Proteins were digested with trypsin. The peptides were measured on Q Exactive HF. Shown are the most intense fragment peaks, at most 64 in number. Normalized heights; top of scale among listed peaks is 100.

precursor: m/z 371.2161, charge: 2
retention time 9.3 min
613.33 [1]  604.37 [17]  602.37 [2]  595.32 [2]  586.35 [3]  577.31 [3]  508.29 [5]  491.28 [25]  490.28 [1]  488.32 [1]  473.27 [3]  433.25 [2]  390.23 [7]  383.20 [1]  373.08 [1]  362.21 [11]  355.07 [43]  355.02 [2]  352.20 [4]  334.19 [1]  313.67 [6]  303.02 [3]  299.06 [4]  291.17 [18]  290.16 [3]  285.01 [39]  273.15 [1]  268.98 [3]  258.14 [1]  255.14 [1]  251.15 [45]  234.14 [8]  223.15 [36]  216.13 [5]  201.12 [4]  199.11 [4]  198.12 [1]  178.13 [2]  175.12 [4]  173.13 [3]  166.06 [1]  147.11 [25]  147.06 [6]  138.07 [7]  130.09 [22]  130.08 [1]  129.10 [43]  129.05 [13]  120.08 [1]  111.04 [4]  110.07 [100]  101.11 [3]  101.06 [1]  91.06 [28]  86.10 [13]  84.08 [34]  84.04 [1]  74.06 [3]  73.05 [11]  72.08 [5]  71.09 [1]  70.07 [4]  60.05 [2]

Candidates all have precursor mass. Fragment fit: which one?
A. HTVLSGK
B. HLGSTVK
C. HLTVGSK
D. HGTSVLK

Answer: C

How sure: very high, 99%
Interpreted peaks: 147.11 y(1), 234.14 y(2), 291.17 y(3), 390.23 y(4), 491.28 y(5), 604.37 y(6), 251.15 b(2), 352.20 b(3), 508.29 b(5), 595.32 b(6), 129.10 y(1)-H2O, 130.09 y(1)-NH3, 216.13 y(2)-H2O, 273.15 y(3)-H2O, 473.27 y(5)-H2O, 586.35 y(6)-H2O, 334.19 b(3)-H2O, 433.25 b(4)-H2O, 490.28 b(5)-H2O, 577.31 b(6)-H2O, 223.15 a(2), 362.21 p-H2O 2+, 173.13 TV-CO internal, 201.12 TV internal, 258.14 TVG internal, 60.05 immonium S, 72.08 immonium V, 74.06 immonium T, 84.08 immonium K-NH3, 86.10 immonium L/I, 101.11 immonium K, 110.07 immonium H